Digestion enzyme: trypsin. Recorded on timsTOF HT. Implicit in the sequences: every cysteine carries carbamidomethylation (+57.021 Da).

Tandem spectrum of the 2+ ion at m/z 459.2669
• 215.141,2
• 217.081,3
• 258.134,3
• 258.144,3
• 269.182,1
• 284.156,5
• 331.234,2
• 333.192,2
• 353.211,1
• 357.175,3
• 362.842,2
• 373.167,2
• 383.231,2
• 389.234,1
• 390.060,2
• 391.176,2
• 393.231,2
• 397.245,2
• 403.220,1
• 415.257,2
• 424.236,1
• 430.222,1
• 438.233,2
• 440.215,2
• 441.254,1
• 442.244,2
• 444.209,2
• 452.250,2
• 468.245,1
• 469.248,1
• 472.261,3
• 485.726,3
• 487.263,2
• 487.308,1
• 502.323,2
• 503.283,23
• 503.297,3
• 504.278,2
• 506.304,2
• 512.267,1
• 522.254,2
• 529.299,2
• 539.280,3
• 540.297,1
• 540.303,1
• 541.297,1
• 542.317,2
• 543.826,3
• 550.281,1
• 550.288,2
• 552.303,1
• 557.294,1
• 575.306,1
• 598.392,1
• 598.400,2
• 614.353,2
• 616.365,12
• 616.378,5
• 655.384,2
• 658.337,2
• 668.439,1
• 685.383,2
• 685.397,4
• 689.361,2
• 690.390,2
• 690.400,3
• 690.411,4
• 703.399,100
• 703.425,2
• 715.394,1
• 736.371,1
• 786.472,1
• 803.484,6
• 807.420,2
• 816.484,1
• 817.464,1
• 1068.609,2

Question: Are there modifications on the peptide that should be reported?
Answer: No, nothing to report.

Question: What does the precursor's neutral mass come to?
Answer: 916.519 Da, from (m/z − 1.00728) × 2.

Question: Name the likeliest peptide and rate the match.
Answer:
  TISIGDLAK - almost certain

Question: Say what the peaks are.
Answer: b2 at 215.141 | internal SIG at 258.144 | y3 at 331.234 | internal GDLA at 357.175 | b4-H2O at 397.245 | b4 at 415.257 | y5 at 503.283 | y6 at 616.365 | y7-H2O at 685.383 | y7 at 703.399 | y8 at 816.484

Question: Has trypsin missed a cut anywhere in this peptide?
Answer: Zero missed sites.